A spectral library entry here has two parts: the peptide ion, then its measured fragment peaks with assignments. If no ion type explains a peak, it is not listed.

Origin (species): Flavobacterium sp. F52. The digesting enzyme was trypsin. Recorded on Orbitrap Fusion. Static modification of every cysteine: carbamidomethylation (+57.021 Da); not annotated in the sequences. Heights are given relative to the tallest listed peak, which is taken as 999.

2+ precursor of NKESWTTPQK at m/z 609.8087
226.119|92 "b2-NH3"
354.174|67 "b3-H2O"
372.187|202 "b3"
372.224|727 "y3"
459.224|67 "b4"
473.269|204 "y4"
552.784|319 "y9++"
574.316|220 "y5"
600.803|101 "precursor-H2O++"
601.295|508 "precursor-NH3++"
645.296|60 "b5"
728.335|93 "b6-H2O"
746.341|81 "b6"
760.400|198 "y6"
829.381|92 "b7-H2O"
830.400|112 "y7-NH3"
847.426|999 "y7"
958.456|73 "y8-H2O"
976.471|917 "y8"
P(correct): 99%

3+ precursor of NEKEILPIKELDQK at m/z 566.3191
380.713|242 "y6++"
484.313|150 "int. KEIL"
485.781|559 "y8++"
501.229|317 "b4"
503.276|181 "y4"
528.305|291 "y13+++"
560.642|533 "precursor-NH3+++"
560.976|764 "precursor-NH3+++ M+1"
586.321|153 "a5"
614.314|947 "b5"
632.325|692 "y5"
663.385|408 "y11++"
696.392|561 "int. PIKELD"
699.402|149 "a6"
710.372|155 "b6-NH3"
711.890|704 "b12++"
727.397|999 "b6"
760.419|779 "y6"
873.509|198 "y7"
970.549|420 "y8"
P(correct): 99%

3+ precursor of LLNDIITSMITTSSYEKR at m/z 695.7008
227.175|104 "b2"
343.161|195 "int. LND"
456.244|365 "b4"
569.325|100 "b5"
651.815|331 "y11++"
702.342|387 "y12++"
702.845|450 "y12++ M+1"
758.885|915 "y13++"
815.426|242 "y14++"
870.428|306 "y7"
872.939|256 "y15++"
929.963|999 "y16++"
971.474|472 "y8"
986.501|146 "y17++"
986.994|214 "y17++ M+1"
P(correct): 99%

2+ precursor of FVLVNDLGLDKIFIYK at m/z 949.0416
310.174|512 "y2"
360.228|999 "b3"
423.257|229 "y3"
570.323|267 "y4"
688.359|310 "b6"
719.896|453 "y12++"
769.432|258 "y13++"
769.935|431 "y13++ M+1"
811.503|164 "y6"
817.456|123 "y14-NH3++"
825.975|810 "y14++"
875.503|265 "y15++"
940.529|139 "precursor-NH3++"
P(correct): 99%

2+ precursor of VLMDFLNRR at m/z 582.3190
344.698|75 "y5-NH3++"
353.209|999 "y5++"
360.158|70 "int. LMD"
394.143|61 "int. MDF"
410.726|82 "y6++"
428.233|96 "y3-NH3"
445.260|139 "y3"
459.231|84 "b4"
467.726|97 "y7-NH3++"
476.243|243 "y7++"
532.786|541 "y8++"
541.318|133 "y4-NH3"
573.316|86 "precursor-H2O++"
573.805|127 "precursor-NH3++"
606.292|101 "b5"
688.386|333 "y5-NH3"
705.407|162 "y5"
803.411|615 "y6-NH3"
820.436|135 "y6"
934.453|469 "y7-NH3"
951.478|199 "y7"
P(correct): 99%